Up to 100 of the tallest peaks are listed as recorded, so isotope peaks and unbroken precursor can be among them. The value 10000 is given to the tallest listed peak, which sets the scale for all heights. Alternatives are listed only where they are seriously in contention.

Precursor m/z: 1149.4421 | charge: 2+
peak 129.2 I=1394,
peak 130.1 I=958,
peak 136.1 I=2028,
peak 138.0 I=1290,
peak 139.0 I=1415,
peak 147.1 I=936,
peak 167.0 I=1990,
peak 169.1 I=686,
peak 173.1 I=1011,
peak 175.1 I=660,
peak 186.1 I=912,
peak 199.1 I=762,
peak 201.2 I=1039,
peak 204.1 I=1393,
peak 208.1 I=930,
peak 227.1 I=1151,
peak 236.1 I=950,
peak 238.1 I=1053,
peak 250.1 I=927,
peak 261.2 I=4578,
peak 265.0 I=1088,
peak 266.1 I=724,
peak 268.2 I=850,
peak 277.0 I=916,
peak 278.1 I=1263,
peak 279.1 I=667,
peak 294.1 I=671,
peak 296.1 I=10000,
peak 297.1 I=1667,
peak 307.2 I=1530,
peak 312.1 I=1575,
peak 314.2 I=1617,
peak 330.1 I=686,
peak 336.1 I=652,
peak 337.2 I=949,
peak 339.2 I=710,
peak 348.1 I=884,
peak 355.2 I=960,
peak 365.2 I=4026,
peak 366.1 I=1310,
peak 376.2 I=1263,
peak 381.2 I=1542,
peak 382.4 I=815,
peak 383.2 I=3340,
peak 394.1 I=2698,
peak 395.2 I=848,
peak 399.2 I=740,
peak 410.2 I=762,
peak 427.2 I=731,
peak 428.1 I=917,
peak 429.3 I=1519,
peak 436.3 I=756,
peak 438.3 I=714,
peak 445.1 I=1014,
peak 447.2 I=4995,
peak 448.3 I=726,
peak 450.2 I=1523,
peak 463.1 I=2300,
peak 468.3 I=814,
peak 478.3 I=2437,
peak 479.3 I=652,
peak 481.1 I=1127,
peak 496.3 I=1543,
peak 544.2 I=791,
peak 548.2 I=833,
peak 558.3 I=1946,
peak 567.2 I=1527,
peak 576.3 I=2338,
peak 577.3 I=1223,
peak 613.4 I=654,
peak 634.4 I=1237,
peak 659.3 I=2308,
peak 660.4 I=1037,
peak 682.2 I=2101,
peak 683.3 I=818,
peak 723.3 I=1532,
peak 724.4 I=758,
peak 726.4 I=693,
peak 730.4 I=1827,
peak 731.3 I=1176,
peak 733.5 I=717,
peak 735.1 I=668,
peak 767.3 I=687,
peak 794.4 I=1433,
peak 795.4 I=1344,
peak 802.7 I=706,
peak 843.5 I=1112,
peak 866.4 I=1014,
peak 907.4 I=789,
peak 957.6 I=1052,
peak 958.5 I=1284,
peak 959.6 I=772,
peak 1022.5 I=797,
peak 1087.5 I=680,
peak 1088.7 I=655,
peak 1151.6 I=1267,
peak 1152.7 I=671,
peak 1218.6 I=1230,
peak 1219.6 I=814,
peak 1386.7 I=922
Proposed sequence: S[+79.9663]PESLSS[+79.9663]PAMEDLAM[+15.9949]EWGGK, 65%; else S[+79.9663]PESLS[+79.9663]SPAMEDLAM[+15.9949]EWGGK, 30%
Protein: Microtubule-associated protein 1A (Map1a, Q9QYR6); Residues: 1310-1329; Species: Mus musculus; Measured neutral mass: 2296.870 Da
Peak assignments (top candidate): 147.1 [y1] | 204.1 [y2] | 261.2 [y3] | 447.2 [y4] | 576.3 [y5] | 723.3 [y6] | 794.4 [y7] | 907.4 [y8] | 1022.5 [y9] | 1151.6 [y10] | 265.0 [b2] | 394.1 [b3] | 481.1 [b4] | 129.2 [y1-H2O] | 186.1 [y2-H2O] | 429.3 [y4-H2O] | 558.3 [y5-H2O] | 167.0 [b2-H3PO4] | 296.1 [b3-H3PO4] | 376.2 [b3-H2O] | 383.2 [b4-H3PO4] | 463.1 [b4-H2O] | 496.3 [b5-H3PO4] | 395.2 [b3 M+1] | 448.3 [y4 M+1] | 724.4 [y6 M+1] | 1152.7 [y10 M+1]

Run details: The sample was sourced from Mus musculus. The instrument used was Orbitrap Fusion Lumos. Fragment masses are of low resolution, good to about 0.5 m/z.